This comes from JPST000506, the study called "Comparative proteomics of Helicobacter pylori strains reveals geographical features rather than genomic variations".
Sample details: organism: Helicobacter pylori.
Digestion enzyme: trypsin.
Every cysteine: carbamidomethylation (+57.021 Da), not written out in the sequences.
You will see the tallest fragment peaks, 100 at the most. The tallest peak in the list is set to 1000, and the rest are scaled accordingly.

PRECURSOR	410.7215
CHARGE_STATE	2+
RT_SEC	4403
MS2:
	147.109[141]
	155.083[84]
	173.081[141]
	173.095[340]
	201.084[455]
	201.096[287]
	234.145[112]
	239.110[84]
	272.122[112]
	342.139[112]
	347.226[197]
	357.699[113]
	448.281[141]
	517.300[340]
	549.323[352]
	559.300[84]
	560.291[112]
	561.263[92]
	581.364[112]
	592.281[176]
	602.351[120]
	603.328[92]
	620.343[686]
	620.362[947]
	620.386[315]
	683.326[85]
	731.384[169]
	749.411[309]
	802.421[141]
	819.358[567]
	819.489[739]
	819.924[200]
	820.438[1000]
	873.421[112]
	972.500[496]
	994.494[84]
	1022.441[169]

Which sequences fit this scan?
AEATTLSK (prob. 99%)

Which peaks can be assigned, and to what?
| m/z | ion |
|---|---|
| 173.095 | a2 |
| 201.084 | b2 |
| 234.145 | y2 |
| 272.122 | b3 |
| 347.226 | y3 |
| 448.281 | y4 |
| 549.323 | y5 |
| 602.351 | y6-H2O |
| 603.328 | y6-NH3 |
| 620.362 | y6 |
| 731.384 | y7-H2O |
| 749.411 | y7 |
| 820.438 | prec |